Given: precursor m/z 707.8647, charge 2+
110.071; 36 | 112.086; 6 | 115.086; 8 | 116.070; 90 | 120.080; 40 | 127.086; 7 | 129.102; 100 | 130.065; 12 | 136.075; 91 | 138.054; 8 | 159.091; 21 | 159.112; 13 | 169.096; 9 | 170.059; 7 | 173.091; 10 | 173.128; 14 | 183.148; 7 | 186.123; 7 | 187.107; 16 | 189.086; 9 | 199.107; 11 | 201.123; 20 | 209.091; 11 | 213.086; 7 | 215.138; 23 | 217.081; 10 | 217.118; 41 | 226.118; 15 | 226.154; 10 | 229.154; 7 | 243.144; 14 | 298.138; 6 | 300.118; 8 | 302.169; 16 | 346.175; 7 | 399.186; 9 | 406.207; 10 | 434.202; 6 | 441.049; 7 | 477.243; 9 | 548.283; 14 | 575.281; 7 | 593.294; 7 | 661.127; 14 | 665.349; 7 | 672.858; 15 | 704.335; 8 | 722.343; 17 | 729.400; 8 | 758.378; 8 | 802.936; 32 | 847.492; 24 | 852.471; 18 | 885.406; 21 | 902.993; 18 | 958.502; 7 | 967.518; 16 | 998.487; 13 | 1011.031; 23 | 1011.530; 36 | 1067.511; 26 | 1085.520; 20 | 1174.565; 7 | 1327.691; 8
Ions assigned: y1 +P = 116.070; y2 +T = 217.118; b2 +NK = 243.144; b3 +Y = 406.207; b4 +A = 477.243; b5 +A = 548.283; b7 +SS = 722.343; b8 +Y = 885.406; b9 +L = 998.487; b10 +S = 1085.520; y2-H2O = 199.107; b2-NH3 = 226.118; b7-H2O = 704.335; b8-H2O++ = 434.202; b10-H2O = 1067.511; internal-SLT = 302.169; Y immonium = 136.075
Call: NKYAASSYLSLTP
Confidence: 99%
PTMs: none
Bond coverage: 10 of 12
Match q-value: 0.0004
Neutral mass: 1413.715 Da

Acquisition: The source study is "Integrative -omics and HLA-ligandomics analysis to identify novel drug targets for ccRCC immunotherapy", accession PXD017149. Origin (species): Homo sapiens. Recorded for this sample: material: tumor tissue; clinical group: clear cell renal cell carcinoma; extract: HLA class II peptides (Tü39 and L243 immunoprecipitation). No digest: the peptides were measured without adding a protease. Acquisition details: instrument LTQ Orbitrap, fragmentation HCD.